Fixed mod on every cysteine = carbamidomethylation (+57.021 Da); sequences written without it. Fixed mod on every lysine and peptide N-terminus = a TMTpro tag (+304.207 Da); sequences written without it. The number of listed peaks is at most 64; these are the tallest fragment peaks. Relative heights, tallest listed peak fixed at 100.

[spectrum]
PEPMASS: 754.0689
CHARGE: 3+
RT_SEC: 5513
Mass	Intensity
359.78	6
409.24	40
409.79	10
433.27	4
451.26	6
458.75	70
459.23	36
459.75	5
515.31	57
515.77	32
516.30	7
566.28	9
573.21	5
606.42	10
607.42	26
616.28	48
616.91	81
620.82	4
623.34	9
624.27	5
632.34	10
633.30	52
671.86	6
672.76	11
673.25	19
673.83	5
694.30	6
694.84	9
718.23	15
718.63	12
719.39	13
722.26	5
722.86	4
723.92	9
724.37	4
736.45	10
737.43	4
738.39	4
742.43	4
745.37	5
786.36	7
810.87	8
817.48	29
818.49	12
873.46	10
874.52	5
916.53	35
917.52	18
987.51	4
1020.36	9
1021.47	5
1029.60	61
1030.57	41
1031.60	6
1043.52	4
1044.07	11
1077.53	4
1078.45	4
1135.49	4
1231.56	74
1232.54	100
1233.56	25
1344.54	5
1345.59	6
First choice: QVDAVVLPGGFSYGDYLR
Est. probability: 0.99
Mods: only the fixed ones
Molecular formula: C98[13C]7H159N23[15N]2O30
Error: -0.5 ppm
Backbone bonds with an ion: 11 of 17
From protein: Phosphoribosylformylglycinamidine synthase subunit PurQ (purQ, A0A291QBR7)
Species: Streptomyces formicae
Stretches of unproven order: Q1-V5, P8-G9, Y16-L17
Matched peaks: 409.24 is b5^2, 451.26 is y3, 458.75 is b6^2, 515.31 is b2-NH3 or b7^2, 566.28 is y4, 607.42 is y11-H2O^2, 616.28 is y11^2, 620.82 is b10^2, 623.34 is y5, 673.25 is y12^2, 694.84 is b11^2, 722.26 is y13^2, 786.36 is y6, 817.48 is b5, 818.49 is b5 M+1, 873.46 is y7, 874.52 is y7 M+1, 916.53 is b6, 917.52 is b6 M+1, 1020.36 is y8, 1021.47 is y8 M+1, 1029.60 is b7, 1030.57 is b7 M+1, 1043.52 is b17^2, 1077.53 is y9, 1231.56 is y11, 1344.54 is y12

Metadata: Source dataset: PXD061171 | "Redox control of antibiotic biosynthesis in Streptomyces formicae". Species sampled: Streptomyces formicae. Conditions of this sample: material: whole-cell biomass; medium: SFM agar; time: 5 days growth. The protein sample was treated with trypsin for digestion. Acquisition: CID on Orbitrap Eclipse. Fragment masses are of low resolution, good to about 0.5 m/z.